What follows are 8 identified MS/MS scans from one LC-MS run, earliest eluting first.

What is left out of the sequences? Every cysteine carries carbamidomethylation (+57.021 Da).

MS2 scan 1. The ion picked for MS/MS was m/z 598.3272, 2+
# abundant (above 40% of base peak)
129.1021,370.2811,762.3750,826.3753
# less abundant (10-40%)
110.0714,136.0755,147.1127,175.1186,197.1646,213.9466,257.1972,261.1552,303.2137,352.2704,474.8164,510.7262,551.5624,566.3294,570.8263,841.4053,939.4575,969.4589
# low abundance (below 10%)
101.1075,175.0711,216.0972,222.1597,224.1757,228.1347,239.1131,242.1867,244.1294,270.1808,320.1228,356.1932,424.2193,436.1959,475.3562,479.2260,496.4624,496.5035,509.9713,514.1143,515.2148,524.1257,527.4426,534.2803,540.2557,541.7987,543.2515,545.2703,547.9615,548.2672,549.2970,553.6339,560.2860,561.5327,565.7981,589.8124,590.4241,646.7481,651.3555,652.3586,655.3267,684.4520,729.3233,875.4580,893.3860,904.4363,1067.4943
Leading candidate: KKLPSYGM[+15.9949]QK (confidence 99%)
Ion assignments:
826.3753 → y7
129.1021 → y1-H2O
370.2811 → b3
762.3750 → y7-CH4SO
939.4575 → y8
566.3294 → precursor-CH4SO++
257.1972 → b2
352.2704 → b3-H2O
136.0755 → immonium Y
147.1127 → y1
729.3233 → y6
101.1075 → a1
875.4580 → y8-CH4SO
589.8124 → precursor-NH3++
534.2803 → y9++
479.2260 → y4

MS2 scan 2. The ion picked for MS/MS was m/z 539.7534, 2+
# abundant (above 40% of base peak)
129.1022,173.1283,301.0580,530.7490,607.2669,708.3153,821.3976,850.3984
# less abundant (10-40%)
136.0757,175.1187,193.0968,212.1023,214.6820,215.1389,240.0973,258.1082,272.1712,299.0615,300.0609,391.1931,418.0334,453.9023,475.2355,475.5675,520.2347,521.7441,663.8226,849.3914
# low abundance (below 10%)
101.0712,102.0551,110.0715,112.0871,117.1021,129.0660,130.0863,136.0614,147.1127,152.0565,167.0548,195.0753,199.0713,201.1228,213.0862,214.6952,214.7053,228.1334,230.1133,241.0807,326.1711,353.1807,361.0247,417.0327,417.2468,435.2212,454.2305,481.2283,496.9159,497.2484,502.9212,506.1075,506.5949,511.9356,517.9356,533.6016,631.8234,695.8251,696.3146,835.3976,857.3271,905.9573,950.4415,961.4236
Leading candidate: QELTSESER (confidence 99%)
Ion assignments:
530.7490 → precursor-H2O++
607.2669 → y5
708.3153 → y6
821.3976 → y7
175.1187 → y1
391.1931 → y3
520.2347 → y4
240.0973 → b2-H2O
258.1082 → b2
101.0712 → a1
230.1133 → a2
241.0807 → b2-NH3
454.2305 → b4-H2O
102.0551 → immonium E
950.4415 → y8
353.1807 → b3-H2O
112.0871 → immonium R-NH3

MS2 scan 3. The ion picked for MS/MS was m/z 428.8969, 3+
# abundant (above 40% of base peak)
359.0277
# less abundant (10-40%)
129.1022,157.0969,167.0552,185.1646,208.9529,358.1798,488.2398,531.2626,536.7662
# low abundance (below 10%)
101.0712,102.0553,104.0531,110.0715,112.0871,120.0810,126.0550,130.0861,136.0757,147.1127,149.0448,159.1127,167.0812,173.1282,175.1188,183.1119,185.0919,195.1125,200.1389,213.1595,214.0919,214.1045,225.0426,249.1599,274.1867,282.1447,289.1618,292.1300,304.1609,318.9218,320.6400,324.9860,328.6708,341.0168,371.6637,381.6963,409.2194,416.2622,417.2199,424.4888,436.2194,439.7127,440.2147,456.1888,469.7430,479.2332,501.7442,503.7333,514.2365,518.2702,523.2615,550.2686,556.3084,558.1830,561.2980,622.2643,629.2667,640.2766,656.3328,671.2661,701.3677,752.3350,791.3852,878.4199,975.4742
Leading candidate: VLPPSTEKEER (confidence 99%)
Ion assignments:
536.7662 → y9++
488.2398 → y8++
185.1646 → a2
358.1798 → y9+++
175.1188 → y1
975.4742 → y8
878.4199 → y7
304.1609 → y2
213.1595 → b2
102.0553 → immonium E
561.2980 → y4
112.0871 → immonium R-NH3
440.2147 → y7++ M+1
479.2332 → y8-H2O++
439.7127 → y7++
791.3852 → y6
Probable second peptide in the scan: SPPPGM[+15.9949]GLNQNR/3 at m/z 428.54, with b2 185.0919, b3 282.1447, y2 289.1618, y3 417.2199, b5 436.2194, y4 531.2626, b7 640.2766, y6 701.3677

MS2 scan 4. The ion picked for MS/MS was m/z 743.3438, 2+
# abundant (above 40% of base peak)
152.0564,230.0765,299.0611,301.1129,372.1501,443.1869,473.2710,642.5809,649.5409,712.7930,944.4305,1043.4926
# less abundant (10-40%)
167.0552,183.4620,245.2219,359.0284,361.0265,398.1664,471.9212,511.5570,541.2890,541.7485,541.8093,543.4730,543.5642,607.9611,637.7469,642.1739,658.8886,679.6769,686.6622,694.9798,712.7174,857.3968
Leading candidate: DGGAAAVSDPGDPTQK (confidence 90%)
Ion assignments:
473.2710 → y4
944.4305 → y9
443.1869 → b6
230.0765 → b3
372.1501 → b5
301.1129 → b4
1043.4926 → y10
857.3968 → y8

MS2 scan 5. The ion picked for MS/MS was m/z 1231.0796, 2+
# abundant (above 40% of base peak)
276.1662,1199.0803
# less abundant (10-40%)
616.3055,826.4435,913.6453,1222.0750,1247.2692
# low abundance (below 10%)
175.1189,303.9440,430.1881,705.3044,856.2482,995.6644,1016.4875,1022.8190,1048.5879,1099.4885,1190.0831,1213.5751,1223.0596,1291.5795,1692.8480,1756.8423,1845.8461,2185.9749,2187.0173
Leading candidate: GKEDSSTPVM[+15.9949]KDENTPIPQDTR (confidence 90%)
Ion assignments:
1199.0803 → precursor-CH4SO++
276.1662 → y2
616.3055 → y5
1222.0750 → precursor-H2O++
826.4435 → y7
1845.8461 → b17
1291.5795 → b12
705.3044 → b7
1016.4875 → y18++
1756.8423 → y15
1692.8480 → y15-CH4SO
430.1881 → b4
2185.9749 → b20
175.1189 → y1

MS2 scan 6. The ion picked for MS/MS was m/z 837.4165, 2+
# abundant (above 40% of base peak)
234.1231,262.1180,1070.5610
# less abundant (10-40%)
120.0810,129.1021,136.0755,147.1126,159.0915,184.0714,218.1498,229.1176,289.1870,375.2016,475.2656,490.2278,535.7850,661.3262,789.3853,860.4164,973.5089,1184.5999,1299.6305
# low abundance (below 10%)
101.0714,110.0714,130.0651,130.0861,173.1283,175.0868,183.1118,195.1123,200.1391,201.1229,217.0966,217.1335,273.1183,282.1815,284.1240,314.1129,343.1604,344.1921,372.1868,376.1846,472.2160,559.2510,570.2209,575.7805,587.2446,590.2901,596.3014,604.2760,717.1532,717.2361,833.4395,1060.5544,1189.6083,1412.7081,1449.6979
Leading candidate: KMETNYQRFTIDK (confidence 90%)
Ion assignments:
1070.5610 → y8
120.0810 → immonium F
136.0755 → immonium Y
1299.6305 → b10
1184.5999 → y9
147.1126 → y1
490.2278 → b4
129.1021 → y1-H2O
535.7850 → y8++
1412.7081 → b11
587.2446 → b5-NH3
130.0861 → y1-NH3
101.0714 → immonium Q
604.2760 → b5
472.2160 → b4-H2O
Probable second peptide in the scan: NFINNPLAQADWAAK/2 at m/z 836.92, with y2 218.1498, b2 262.1180, y3 289.1870, b3 375.2016, y4 475.2656, y5 590.2901, y6 661.3262, y7 789.3853, y9 973.5089

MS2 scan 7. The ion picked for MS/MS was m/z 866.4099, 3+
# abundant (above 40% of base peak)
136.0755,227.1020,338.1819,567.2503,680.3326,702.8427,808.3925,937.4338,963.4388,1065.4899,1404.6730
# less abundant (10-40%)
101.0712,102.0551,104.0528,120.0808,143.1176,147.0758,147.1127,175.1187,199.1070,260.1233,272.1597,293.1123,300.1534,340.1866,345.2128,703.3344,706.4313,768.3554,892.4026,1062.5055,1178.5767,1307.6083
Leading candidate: SALYEAQEAVMPEIQEQINDYR (confidence 99%)
Ion assignments:
702.8427 → y11++
338.1819 → y2
1065.4899 → y8
1404.6730 → y11
227.1020 → int. PE
937.4338 → y7
680.3326 → y5
963.4388 → b9
136.0755 → immonium Y
808.3925 → y6
567.2503 → y4
175.1187 → y1
104.0528 → immonium M
102.0551 → immonium E
768.3554 → y12++
1062.5055 → b10
1178.5767 → y9
101.0712 → immonium Q
1307.6083 → y10
272.1597 → b3
340.1866 → int. PEI
293.1123 → int. YE
892.4026 → b8
199.1070 → int. PE-CO
300.1534 → int. EAV

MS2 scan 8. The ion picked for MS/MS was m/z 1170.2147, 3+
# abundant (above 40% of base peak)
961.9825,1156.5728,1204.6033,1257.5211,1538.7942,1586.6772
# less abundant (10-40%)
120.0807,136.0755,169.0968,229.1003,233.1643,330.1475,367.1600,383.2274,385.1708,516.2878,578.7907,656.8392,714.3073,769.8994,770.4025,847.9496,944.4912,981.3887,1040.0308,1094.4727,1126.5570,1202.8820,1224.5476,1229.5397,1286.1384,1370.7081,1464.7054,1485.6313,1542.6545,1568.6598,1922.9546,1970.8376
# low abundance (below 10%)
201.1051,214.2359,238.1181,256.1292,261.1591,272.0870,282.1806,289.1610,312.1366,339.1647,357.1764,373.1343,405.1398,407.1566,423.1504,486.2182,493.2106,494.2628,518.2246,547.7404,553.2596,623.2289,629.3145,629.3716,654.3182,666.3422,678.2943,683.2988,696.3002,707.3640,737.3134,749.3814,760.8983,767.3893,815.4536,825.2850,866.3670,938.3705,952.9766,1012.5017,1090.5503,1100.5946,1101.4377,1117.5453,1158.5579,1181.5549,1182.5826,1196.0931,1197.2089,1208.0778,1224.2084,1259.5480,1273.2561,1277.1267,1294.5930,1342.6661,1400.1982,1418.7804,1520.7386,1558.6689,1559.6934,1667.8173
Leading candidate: RSDSYQEDIYPMTPGTEPALTPDEWLGGINR (confidence 99%)
Ion assignments:
1156.5728 → y10
1538.7942 → y14
1586.6772 → b13
961.9825 → y18++
1094.4727 → b9
981.3887 → b8
385.1708 → int. PGTE
136.0755 → immonium Y
1922.9546 → y18
330.1475 → int. PMT
516.2878 → y5
1370.7081 → y12
1126.5570 → y21++
770.4025 → y14++ M+1
1970.8376 → b17
1485.6313 → b12
944.4912 → y8
229.1003 → int. PM
578.7907 → y10++
169.0968 → int. PA
769.8994 → y14++
383.2274 → int. PALT
1568.6598 → b13-H2O
815.4536 → y7
629.3716 → y6
238.1181 → int. TPG-H2O
357.1764 → int. TPGT
952.9766 → y18-H2O++
256.1292 → int. TPG
737.3134 → b6
282.1806 → int. PAL
1012.5017 → y19++
1117.5453 → y21-H2O++
289.1610 → y2
486.2182 → int. QEDI
201.1051 → int. PM-CO
629.3145 → y11++
373.1343 → int. QED
312.1366 → int. PMT-H2O
553.2596 → int. PGTEPA
493.2106 → int. YPMT
547.7404 → b9++
866.3670 → b7
760.8983 → y14-H2O++
1208.0778 → y22++

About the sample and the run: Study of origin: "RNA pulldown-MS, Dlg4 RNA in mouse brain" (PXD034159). Species sampled: Mus musculus. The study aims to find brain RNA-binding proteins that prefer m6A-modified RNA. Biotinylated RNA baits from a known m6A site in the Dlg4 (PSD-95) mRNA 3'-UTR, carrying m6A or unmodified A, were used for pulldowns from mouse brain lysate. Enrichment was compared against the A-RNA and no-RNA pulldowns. Sample conditions: material: brain lysate; extract: RNA pulldown eluate (biotin elution). Enzyme used for proteolysis: trypsin. The instrument in this experiment was Q Exactive HF.